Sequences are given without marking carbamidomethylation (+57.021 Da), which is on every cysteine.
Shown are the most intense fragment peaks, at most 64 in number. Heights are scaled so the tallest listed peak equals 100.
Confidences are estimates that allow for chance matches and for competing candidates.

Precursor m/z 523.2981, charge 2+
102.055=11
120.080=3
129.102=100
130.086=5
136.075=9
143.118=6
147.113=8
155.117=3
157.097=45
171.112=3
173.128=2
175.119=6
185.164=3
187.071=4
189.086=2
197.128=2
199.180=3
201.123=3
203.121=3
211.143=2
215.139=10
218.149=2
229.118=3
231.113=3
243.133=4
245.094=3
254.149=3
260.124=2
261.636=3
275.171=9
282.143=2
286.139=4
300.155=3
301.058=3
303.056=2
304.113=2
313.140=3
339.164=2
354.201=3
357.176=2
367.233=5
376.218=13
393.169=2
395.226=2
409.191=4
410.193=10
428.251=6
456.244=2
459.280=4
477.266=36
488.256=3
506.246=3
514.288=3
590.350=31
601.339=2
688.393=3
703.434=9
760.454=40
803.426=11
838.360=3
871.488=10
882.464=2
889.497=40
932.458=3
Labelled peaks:
147.113  y1
218.149  y2
275.171  y3
376.218  y4
477.266  y5
590.350  y6
703.434  y7
760.454  y8
889.497  y9
157.097  b2
286.139  b3
456.244  b5
130.086  y1-NH3
201.123  y2-NH3
871.488  y9-H2O
129.102  a2
428.251  a5
514.288  precursor-H2O++
143.118  int. GL-CO
171.112  int. GL
187.071  int. EG
197.128  int. IT-H2O
215.139  int. IT
229.118  int. VE
260.124  int. TTG
282.143  int. EGL-H2O
300.155  int. EGL
102.055  imm(E)
Peptide: GVEGLITTGAK
Match probability: 0.99
Modified residues: none
Error: +0.1 ppm
Explained intensity: 77%
Order not shown by the fragments: G1-V2

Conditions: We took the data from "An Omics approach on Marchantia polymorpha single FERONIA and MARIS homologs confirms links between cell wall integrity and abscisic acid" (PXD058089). Species of origin: Marchantia polymorpha. Enzyme: trypsin. Acquired on Q Exactive Plus with HCD.